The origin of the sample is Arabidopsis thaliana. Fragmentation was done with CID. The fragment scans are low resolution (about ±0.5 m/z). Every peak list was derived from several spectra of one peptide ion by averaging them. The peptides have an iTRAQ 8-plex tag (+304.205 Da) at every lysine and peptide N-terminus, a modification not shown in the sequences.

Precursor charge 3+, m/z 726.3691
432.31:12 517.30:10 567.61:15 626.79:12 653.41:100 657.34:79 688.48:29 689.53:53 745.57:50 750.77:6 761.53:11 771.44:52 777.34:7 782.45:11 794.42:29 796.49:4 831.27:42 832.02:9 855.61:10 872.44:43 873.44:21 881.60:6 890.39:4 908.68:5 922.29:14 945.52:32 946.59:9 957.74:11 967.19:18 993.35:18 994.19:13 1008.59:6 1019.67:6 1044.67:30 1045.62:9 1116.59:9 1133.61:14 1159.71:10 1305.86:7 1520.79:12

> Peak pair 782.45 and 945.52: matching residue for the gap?
The match is tyrosine (Y): gap 163.07, residue mass 163.06.

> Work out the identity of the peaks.
b9^2+ = 653.41, y6 = 657.34, y12-18^2+ = 689.53, y7 = 771.44, y8 = 872.44, b6 = 945.52, b7 = 1044.67, y10^2+ = 567.61, y10 = 1133.61, y4 = 432.31, b11 = 1520.79, b15-18^2+ = 957.74, b5 = 782.45, b6 13C = 946.59, b7 13C = 1045.62, b9 = 1305.86, y9 = 1019.67

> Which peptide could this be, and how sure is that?
SLGYGYVNFTNPQDAAR 99%

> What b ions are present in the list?
b5, b6, b7, b9 and b11.